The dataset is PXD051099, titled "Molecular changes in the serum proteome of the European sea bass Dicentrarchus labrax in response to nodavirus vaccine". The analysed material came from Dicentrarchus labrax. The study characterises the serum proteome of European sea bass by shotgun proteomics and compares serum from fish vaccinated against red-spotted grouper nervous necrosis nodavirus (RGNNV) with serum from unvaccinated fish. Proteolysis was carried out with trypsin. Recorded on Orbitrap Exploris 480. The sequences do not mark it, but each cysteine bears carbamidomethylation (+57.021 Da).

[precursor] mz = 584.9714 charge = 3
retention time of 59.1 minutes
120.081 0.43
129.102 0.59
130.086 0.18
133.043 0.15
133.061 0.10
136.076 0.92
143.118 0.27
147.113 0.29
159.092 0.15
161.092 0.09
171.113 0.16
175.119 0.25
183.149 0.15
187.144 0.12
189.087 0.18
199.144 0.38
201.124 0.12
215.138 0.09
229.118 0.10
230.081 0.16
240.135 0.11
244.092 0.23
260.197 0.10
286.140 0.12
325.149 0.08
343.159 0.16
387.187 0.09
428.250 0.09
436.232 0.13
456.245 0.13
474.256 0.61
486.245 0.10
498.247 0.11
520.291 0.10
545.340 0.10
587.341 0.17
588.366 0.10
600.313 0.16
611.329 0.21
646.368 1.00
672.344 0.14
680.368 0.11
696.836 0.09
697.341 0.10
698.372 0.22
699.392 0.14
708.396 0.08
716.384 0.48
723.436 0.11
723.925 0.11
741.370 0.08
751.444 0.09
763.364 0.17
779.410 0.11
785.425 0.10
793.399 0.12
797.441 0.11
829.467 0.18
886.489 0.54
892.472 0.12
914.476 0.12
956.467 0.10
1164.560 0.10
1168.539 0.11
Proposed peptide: EKEPTIVYM[Oxidation]PLFNR
Certainty: 0.99
Lower-ranked matches: none found
PTMs: oxidation on M9
Molecular formula: C80H125N19O23S
Precursor mass error: +0.4 ppm
Cleavages seen: 7 of 13
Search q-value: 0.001
Order not fixed by the main ion series: E1-E3, P4-I6, P10-L11, F12-N13
Peak assignments:
120.081 0.43 imm. F
129.102 0.59 ?
130.086 0.18 ?
133.043 0.15 ?
133.061 0.10 ?
136.076 0.92 imm. Y
143.118 0.27 ?
147.113 0.29 ?
159.092 0.15 ?
161.092 0.09 ?
171.113 0.16 ?
175.119 0.25 y1
183.149 0.15 ?
187.144 0.12 ?
189.087 0.18 ?
199.144 0.38 ?
201.124 0.12 ?
215.138 0.09 ?
229.118 0.10 ?
230.081 0.16 ?
240.135 0.11 b2-H2O
244.092 0.23 ?
260.197 0.10 ?
286.140 0.12 ?
325.149 0.08 ?
343.159 0.16 ?
387.187 0.09 b3
428.250 0.09 ?
436.232 0.13 y3
456.245 0.13 y11+++
474.256 0.61 ?
486.245 0.10 ?
498.247 0.11 ?
520.291 0.10 ?
545.340 0.10 ?
587.341 0.17 ?
588.366 0.10 ?
600.313 0.16 ?
611.329 0.21 ?
646.368 1.00 y5
672.344 0.14 ?
680.368 0.11 b6-H2O
696.836 0.09 ?
697.341 0.10 ?
698.372 0.22 b6
699.392 0.14 ?
708.396 0.08 ?
716.384 0.48 ?
723.436 0.11 ?
723.925 0.11 ?
741.370 0.08 ?
751.444 0.09 ?
763.364 0.17 ?
779.410 0.11 ?
785.425 0.10 ?
793.399 0.12 y6
797.441 0.11 b7
829.467 0.18 ?
886.489 0.54 ?
892.472 0.12 y7-CH4SO
914.476 0.12 ?
956.467 0.10 y7
1164.560 0.10 ?
1168.539 0.11 ?